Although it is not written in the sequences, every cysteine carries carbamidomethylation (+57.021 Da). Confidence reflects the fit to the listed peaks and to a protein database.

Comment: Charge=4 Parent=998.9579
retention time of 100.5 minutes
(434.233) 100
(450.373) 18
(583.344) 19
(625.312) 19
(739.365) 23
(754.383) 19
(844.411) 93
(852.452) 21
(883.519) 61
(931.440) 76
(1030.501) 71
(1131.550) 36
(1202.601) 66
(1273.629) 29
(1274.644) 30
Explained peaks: 434.233 is y4, 844.411 is y8, 931.440 is y9, 1030.501 is y10, 1131.550 is y11, 1202.601 is y12, 1273.629 is y13, 754.383 is y15(2+), 1274.644 is y13 13C
Interpretation: EETGHLMQAEDTSHHAAPMSVPEPHAATVSPPTDGTTR [low, 60%]
Precursor neutral mass: 3991.802 Da

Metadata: Species in the dataset: Macaca mulatta and Rattus norvegicus. Experimental condition: material: dorsolateral prefrontal cortex; time: 7 years of age; age group: young; extract: heat-stable fraction, total lysate (unenriched). Proteins were cut into peptides with trypsin. Acquisition instrument: Q Exactive.